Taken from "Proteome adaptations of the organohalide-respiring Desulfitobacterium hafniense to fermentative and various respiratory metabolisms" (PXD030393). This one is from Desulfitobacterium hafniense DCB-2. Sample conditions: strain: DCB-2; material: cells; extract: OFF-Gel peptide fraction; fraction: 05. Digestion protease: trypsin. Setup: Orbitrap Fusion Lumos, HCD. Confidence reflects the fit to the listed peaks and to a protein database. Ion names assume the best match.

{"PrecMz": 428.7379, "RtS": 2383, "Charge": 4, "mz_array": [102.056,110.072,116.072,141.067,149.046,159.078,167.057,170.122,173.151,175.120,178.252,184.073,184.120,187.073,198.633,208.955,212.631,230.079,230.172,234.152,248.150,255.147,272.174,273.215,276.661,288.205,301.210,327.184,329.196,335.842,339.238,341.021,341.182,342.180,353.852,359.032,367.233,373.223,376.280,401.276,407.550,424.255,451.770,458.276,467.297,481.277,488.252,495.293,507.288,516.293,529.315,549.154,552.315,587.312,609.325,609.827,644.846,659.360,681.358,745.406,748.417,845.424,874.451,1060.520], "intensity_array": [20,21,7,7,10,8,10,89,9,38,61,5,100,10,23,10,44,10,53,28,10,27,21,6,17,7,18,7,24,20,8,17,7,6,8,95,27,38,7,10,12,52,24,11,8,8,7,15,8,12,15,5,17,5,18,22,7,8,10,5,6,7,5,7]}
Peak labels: b1++ = 184.12, tag ion = 230.17, b2 = 424.26, b2++ = 212.63, y3 = 373.22, y1 = 175.12, y2-NH3 = 255.15, b1 = 367.23, y6++ = 451.77, y9++ iso1 = 609.83, imm(H) = 110.07, y2 = 272.17, imm(E) = 102.06, y9++ = 609.33, b4++ = 276.66, b4 = 552.32, b3 = 495.29, y7++ = 516.29, b5 = 681.36, internal GE = 187.07, b3++ = 248.15, internal EGK[TMT6plex]D = 659.36, internal GE-CO = 159.08, a3 = 467.30, y7-H2O++ = 507.29, a1 = 339.24, y10++ = 644.85, b5++ = 341.18, y4 = 488.25
First choice: [TMT6plex]-HGAGEEGK[TMT6plex]DTPR, firm, 99%
Error: +9.9 ppm
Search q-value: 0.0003
Protein: DNA polymerase I (polA, B8FU82)
Taxon: Desulfitobacterium hafniense
Observed mass: 1710.922 Da
Specificity: one end was not made by the enzyme